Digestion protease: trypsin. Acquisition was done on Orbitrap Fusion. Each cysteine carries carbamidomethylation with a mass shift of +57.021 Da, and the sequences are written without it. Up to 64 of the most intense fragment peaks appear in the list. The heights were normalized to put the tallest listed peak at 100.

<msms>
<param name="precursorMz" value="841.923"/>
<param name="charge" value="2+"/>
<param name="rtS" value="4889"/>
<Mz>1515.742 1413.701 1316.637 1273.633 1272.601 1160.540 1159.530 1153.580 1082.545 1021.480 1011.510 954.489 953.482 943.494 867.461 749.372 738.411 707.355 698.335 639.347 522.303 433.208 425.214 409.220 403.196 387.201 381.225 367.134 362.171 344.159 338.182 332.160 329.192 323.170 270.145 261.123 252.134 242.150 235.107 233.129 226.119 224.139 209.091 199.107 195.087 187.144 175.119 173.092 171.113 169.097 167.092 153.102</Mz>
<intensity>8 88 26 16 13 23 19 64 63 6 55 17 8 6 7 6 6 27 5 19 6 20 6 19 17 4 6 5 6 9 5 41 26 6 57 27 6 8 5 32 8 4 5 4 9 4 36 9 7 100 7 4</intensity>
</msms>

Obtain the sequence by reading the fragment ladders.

In neutral form, the 2+ precursor at m/z 841.923 has a mass of 1681.831 Da.

The y-ion series, read from the C-terminus, with a start of 19.018 (water plus a proton):
y1 175.119: +156.101 = R
y2 338.182: +163.063 = Y
y3 425.214: +87.032 = S
y5 639.347: +214.133 = a mass that would fit L/I + T
y6 738.411: +99.064 = V
y7 867.461: +129.050 = E
y8 954.489: +87.028 = S
y9 1011.510: +57.021 = G
y10 1082.545: +71.035 = A
y11 1153.580: +71.035 = A
y12 1316.637: +163.057 = Y
y13 1413.701: +97.064 = P
Difference between MH+ and the last y ion: 269.14 = an unassigned stretch

Here is the b series, read from the N-terminus and starting from a proton (1.007):
b2 169.097: +168.090 = a mass that would fit A + P
b3 270.145: +101.048 = T

Together the steps give {168.090}TPYAAGSEV{214.133}SYR, with each open stretch written as its mass.

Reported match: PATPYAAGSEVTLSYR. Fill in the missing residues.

168.090 Da is PA, whose residues add up to 168.090.
214.133 Da is TL, whose residues add up to 214.132.
Peptide mass: 1681.831 Da (calculated).

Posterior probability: 99%
Peak labels: 169.097 (b2); 1413.701 (y13); 1153.580 (y11); 1082.545 (y10); 270.145 (b3); 1011.510 (y9); 332.160 (internal PYA); 175.119 (y1); 233.129 (internal PY-CO); 261.123 (internal PY); 707.355 (y13^2); 1316.637 (y12); 433.208 (internal ATPY); 639.347 (y5); 403.196 (internal PYAA); 954.489 (y8); 344.159 (internal TPY-H2O); 173.092 (internal AT); 242.150 (a3); 171.113 (internal TP-CO); 867.461 (y7); 738.411 (y6); 252.134 (b3-H2O); 362.171 (internal TPY); 425.214 (y3); 338.182 (y2); 235.107 (internal YA); 199.107 (internal TP)